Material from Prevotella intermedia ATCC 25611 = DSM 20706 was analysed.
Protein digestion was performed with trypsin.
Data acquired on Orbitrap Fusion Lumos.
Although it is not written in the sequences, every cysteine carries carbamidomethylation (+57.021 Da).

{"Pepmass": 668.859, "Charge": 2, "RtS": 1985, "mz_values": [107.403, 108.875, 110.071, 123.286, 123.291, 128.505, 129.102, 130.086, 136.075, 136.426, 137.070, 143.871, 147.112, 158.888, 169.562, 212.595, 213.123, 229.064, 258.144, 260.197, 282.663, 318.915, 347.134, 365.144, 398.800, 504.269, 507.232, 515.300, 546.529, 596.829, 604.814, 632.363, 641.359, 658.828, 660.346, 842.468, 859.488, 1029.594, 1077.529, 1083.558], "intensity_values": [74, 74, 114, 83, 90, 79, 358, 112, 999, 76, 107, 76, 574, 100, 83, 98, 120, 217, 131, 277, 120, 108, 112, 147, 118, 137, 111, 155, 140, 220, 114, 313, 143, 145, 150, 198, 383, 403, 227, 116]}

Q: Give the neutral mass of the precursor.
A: Subtract 1.00728 from the m/z and multiply the result by 2: 1335.703 Da.

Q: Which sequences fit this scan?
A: SGYGLNLKDELK [almost certain]

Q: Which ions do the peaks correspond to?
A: 147.112 = y1; 260.197 = y2; 504.269 = y4; 632.363 = y5; 859.488 = y7; 1029.594 = y9; 515.300 = y9^2; 596.829 = y10^2; 365.144 = b4; 1077.529 = b10; 129.102 = y1-H2O; 130.086 = y1-NH3; 842.468 = y7-NH3; 347.134 = b4-H2O; 660.346 = precursor-NH3^2; 136.075 = immonium Y

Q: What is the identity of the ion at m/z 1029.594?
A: m/z: 1029.594 | Ion: y9 | Description: the last 9 residues (GLNLKDELK), charge 1+

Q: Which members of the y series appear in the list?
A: y1, y2, y4, y5, y7, y9 and y10.

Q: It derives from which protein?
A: Imidazolonepropionase (hutI, A0A2D3L8A2), residues 149 to 160.